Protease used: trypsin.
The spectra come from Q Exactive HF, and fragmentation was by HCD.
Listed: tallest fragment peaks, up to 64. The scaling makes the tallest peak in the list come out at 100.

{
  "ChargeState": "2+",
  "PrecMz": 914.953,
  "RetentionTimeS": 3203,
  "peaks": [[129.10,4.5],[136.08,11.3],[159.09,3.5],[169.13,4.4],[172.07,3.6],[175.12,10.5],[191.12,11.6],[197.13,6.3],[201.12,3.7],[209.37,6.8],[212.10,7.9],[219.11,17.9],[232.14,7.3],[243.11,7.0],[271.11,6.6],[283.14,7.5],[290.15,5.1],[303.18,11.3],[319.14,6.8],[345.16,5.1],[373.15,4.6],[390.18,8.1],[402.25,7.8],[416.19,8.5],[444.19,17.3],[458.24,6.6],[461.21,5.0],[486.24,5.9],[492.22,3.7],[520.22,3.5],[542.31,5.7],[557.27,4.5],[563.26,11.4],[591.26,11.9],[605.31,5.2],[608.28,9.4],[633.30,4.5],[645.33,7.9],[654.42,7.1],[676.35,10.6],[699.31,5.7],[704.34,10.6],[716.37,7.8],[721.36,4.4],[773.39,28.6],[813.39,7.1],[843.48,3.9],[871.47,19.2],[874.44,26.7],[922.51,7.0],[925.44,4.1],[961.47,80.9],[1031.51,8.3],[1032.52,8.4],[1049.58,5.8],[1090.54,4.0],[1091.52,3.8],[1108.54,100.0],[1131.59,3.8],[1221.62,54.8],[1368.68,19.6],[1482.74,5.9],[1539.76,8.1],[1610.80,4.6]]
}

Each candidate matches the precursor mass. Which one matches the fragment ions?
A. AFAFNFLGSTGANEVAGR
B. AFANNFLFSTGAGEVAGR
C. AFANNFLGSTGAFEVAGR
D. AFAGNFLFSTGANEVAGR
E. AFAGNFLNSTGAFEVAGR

AFAGNFLFSTGANEVAGR, labeled D. The counts of b and y ions that match are 14 for A, 10 for B, 8 for C, 20 for D and 15 for E.

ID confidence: 0.99
Assigned peaks:
172.07	int. GN
175.12	y1
191.12	a2
219.11	b2
232.14	y2
243.11	int. AGN
290.15	b3
303.18	y3
319.14	int. GNF
390.18	int. FAGN
402.25	y4
444.19	b5-NH3
461.21	b5
591.26	b6-NH3
608.28	b6
645.33	y6
704.34	b7-NH3
716.37	y7
721.36	b7
773.39	y8
874.44	y9
961.47	y10
1090.54	y11-H2O
1091.52	y11-NH3
1108.54	y11
1221.62	y12
1368.68	y13
1482.74	y14
1539.76	y15
1610.80	y16